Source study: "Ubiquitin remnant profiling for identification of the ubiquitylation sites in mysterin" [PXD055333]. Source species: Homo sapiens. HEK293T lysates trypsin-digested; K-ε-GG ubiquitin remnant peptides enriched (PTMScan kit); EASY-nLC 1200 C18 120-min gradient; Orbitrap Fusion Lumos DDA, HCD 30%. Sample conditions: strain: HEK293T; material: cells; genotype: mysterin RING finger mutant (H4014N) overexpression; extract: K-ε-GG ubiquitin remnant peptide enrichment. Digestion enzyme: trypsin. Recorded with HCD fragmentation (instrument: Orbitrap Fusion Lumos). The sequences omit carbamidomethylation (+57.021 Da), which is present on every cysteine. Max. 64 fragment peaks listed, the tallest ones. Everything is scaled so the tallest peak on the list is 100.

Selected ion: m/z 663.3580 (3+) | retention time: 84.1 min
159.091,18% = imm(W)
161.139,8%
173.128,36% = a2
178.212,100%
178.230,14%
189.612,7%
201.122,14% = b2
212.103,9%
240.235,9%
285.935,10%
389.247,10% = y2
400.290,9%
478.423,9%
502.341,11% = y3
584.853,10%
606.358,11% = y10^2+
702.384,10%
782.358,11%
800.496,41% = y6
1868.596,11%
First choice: SIGEWFGPNTVAQVLK(+114.04)K
Est. probability: 85%
Mods: a diglycine remnant of ubiquitin on K16 | Theoretical neutral mass: 1987.0527 Da | Precursor mass error: -0.3 ppm | Intensity explained: 39% | Bond coverage: 5 of 16 | From protein: Cysteine protease ATG4A (ATG4A, Q8WYN0) | Organism: Homo sapiens | Order not fixed by the main ion series: S1-I2, G3-G7, P8-V11, A12-V14, K16-K17